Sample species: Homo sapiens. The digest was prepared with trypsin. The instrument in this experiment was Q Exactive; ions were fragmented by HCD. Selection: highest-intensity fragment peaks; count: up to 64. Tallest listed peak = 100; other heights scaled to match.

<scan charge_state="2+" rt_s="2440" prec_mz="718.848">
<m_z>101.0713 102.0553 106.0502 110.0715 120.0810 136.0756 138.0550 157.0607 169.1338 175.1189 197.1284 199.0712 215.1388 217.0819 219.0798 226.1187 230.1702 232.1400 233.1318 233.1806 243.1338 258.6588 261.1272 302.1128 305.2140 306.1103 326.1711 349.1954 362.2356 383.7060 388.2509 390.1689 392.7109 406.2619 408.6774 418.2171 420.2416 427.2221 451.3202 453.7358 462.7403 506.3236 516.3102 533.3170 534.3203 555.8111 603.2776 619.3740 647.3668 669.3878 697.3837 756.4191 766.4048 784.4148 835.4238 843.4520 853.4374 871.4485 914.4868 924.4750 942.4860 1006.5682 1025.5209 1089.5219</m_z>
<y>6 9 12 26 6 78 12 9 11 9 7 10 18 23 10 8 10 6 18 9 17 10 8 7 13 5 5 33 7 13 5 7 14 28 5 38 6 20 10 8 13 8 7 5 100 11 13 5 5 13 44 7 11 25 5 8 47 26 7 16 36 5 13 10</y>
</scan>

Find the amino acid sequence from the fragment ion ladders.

Precursor record: m/z 718.848 | charge 2+ | neutral mass 1435.681 Da.

The b ions, taken from the N-terminus, build up from a proton (1.007):
b1 406.2619: +405.2546 = T with the terminal +304.21
b2 534.3203: +128.0584 = Q
b3 697.3837: +163.0634 = Y
b4 784.4148: +87.0311 = S
b5 871.4485: +87.0337 = S
b6 942.4860: +71.0375 = A
b7 1089.5219: +147.0359 = M(+15.99)
Beyond the last b ion, up to the whole peptide (MH+, less water): 329.16 = residues not identified by this step

Combined: [TMTpro]-TQYSSAM[Oxidation]<gap 329.16>. These steps give only the mass of each gap.

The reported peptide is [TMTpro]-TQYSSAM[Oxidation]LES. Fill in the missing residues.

The gap of 329.16 is LES, calculated 329.159.
The peptide's calculated mass is 1435.683 Da.

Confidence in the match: near certain, 99%
Interpreted peaks: Imm-Q at 101.0713; Imm-E at 102.0553; y1 at 106.0502; Imm-Y at 136.0756; internal LE-CO at 215.1388; y2-H2O at 217.0819; internal AM[Oxidation] at 219.0798; internal M[Oxidation]L-CO at 233.1318; internal LE at 243.1338; internal M[Oxidation]L at 261.1272; cleaved tag at 305.2140; internal SAM[Oxidation] at 306.1103; internal M[Oxidation]LE at 390.1689; b1 at 406.2619; a2 at 506.3236; b2-H2O at 516.3102; b2 at 534.3203; a3 at 669.3878; b3 at 697.3837; a4 at 756.4191; b4-H2O at 766.4048; b4 at 784.4148; a5 at 843.4520; b5-H2O at 853.4374; b5 at 871.4485; a6 at 914.4868; b6-H2O at 924.4750; b6 at 942.4860; b7-CH4SO at 1025.5209; b7 at 1089.5219